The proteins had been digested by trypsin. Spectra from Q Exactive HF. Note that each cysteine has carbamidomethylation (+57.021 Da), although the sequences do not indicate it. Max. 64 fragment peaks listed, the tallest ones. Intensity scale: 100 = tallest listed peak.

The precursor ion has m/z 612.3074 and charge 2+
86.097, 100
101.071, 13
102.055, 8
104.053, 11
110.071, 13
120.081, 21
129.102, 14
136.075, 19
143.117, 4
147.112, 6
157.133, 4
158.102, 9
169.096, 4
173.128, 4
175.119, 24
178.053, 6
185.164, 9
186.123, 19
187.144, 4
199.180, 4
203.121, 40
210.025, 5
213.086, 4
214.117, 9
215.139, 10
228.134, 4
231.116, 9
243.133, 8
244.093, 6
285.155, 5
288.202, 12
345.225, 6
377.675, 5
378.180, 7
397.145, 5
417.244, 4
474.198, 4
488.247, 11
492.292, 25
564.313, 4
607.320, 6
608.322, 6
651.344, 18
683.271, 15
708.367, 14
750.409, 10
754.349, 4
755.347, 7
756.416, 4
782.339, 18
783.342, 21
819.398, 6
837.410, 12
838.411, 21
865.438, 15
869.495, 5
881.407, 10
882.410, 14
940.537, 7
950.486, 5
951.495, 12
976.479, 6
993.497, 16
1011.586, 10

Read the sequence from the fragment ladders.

The neutral mass of the precursor (m/z 612.3074, 2+) is 1222.600 Da.

y fragments, read from the C-terminus, starting with one water and one proton (19.018):
y1 175.119: +156.101 = R
y2 288.202: +113.083 = L/I
y3 417.244: +129.042 = E
y4 564.313: +147.069 = F
y5 651.344: +87.031 = S
y6 750.409: +99.065 = V
y7 865.438: +115.029 = D
y8 993.497: +128.059 = Q
The gap from the last y ion to the whole peptide (MH+) is 230.11, which corresponds to a gap that fits M + V (order open)

From the N-terminus, the b series, with one proton (1.007) as its origin:
b2 231.116: +230.109 = a gap that fits E + T, or M + V (order open)
b4 474.198: +243.082 = a gap that fits D + Q, or E + N, or G + W (order open)

From these steps alone: <gap 230.109>QDVSFELR. L is written for L/I.

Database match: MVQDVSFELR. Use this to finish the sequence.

230.109 = MV (calculated 230.109)
Peptide mass: 1222.602 Da (calculated).

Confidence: 99%
Peak identities: 86.097 imm L/I, 101.071 imm Q, 102.055 imm E, 104.053 imm M, 120.081 imm F, 175.119 y(1), 203.121 a(2), 215.139 int(EL-CO), 228.134 int(VQ), 231.116 b(2), 243.133 int(EL), 244.093 int(QD), 288.202 y(2), 417.244 y(3), 474.198 b(4), 488.247 y(8)-H2O^2, 564.313 y(4), 651.344 y(5), 750.409 y(6), 865.438 y(7), 993.497 y(8)
Another precursor seems to contribute: ASQHGSDVVIETDFGLR (3+, m/z 610.97): 345.225 y(3), 492.292 y(4), 607.320 y(5), 683.271 b(7), 708.367 y(6), 782.339 b(8), 837.410 y(7), 881.407 b(9), 950.486 y(8)